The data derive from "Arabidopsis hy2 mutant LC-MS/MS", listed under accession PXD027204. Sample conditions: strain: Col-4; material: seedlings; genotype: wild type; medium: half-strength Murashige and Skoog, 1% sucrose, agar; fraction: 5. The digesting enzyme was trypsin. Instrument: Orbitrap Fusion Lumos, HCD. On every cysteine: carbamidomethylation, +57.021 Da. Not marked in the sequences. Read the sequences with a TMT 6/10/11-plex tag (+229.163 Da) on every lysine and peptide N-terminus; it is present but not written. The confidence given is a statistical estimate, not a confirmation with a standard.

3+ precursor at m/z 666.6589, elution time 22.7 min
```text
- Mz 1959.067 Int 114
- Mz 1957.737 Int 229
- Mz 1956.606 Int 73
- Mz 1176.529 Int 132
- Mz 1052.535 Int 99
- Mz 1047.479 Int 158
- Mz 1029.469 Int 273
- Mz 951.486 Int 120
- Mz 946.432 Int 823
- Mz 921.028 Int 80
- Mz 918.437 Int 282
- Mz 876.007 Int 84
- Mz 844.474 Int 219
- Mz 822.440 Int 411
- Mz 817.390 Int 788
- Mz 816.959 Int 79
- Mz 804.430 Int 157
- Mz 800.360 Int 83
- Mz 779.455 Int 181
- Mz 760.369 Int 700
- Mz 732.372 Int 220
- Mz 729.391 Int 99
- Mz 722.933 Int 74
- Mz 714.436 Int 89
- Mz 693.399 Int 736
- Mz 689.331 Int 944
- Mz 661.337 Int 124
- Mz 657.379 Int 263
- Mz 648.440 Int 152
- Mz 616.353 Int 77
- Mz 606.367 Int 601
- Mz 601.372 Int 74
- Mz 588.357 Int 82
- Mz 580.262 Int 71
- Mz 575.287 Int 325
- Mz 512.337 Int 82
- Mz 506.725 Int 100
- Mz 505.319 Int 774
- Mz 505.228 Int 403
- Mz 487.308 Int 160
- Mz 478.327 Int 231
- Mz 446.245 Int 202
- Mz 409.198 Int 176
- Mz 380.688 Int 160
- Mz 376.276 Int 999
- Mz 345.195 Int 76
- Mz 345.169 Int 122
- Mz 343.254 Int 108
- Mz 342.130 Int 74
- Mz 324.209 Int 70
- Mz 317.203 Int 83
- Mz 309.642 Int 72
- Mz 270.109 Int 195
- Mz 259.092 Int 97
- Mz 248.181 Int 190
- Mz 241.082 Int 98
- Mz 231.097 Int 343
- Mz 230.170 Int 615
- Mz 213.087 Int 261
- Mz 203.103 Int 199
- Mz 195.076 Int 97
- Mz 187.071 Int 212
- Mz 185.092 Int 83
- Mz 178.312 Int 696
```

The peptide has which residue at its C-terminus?
K (lysine).

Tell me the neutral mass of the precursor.
The expression (m/z − 1.00728) × 3 evaluates to 1996.955 Da.

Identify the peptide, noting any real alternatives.
SEENAGETEESTEK
Confidence in the match: almost certain, 99%
Also possible: none

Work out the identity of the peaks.
376.276: y1
505.319: y2
606.367: y3
693.399: y4
822.440: y5
951.486: y6
1052.535: y7
317.203: b1
446.245: b2
575.287: b3
689.331: b4
760.369: b5
817.390: b6
946.432: b7
1047.479: b8
1176.529: b9
487.308: y2-H2O
588.357: y3-H2O
804.430: y5-H2O
800.360: b6-NH3
1029.469: b8-H2O
661.337: a4
732.372: a5
918.437: a7
187.071: int GE
203.103: int ET-CO
213.087: int ET-H2O
231.097: int ET
241.082: int EE-H2O
259.092: int EE
230.170: cleaved tag